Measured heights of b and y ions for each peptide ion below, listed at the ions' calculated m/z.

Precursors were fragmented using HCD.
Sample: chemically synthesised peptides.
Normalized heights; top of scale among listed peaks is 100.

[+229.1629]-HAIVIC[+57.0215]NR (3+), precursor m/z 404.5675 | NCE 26
175.119  9% <y1>; 184.118  7% <b1(2+)>; 219.637  19% <b2(2+)>; 225.100  2% <y3(2+)>; 276.179  27% <b3(2+)>
281.642  10% <y4(2+)>; 289.162  7% <y2>; 325.713  12% <b4(2+)>; 331.176  3% <y5(2+)>; 367.229  36% <b1>
438.266  100% <b2>; 449.193  67% <y3>; 551.350  68% <b3>; 562.277  100% <y4>; 650.419  25% <b4>
661.345  92% <y5>; 763.503  1% <b5>; 774.429  6% <y6>; 845.466  1% <y7>

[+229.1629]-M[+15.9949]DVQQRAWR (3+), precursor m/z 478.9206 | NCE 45
175.119  100% <y1>; 294.672  4% <y4(2+)>; 358.701  6% <y5(2+)>; 361.198  29% <y2>; 377.206  6% <b1>
422.730  6% <y6(2+)>; 432.235  53% <y3>; 472.265  59% <y7(2+)>; 492.233  16% <b2>; 529.778  22% <y8(2+)>
591.301  4% <b3>; 1058.549  2% <y8>

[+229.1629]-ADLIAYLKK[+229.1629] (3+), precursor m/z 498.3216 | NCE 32
252.689  33% <y2(2+)>; 309.231  27% <y3(2+)>; 376.276  63% <y1>; 390.763  30% <y4(2+)>; 416.234  15% <b2>
504.371  95% <y2>; 529.318  49% <b3>; 617.455  38% <y3>; 642.402  47% <b4>; 713.440  100% <b5>
780.518  22% <y4>; 851.555  12% <y5>; 876.503  62% <b6>; 989.587  25% <b7>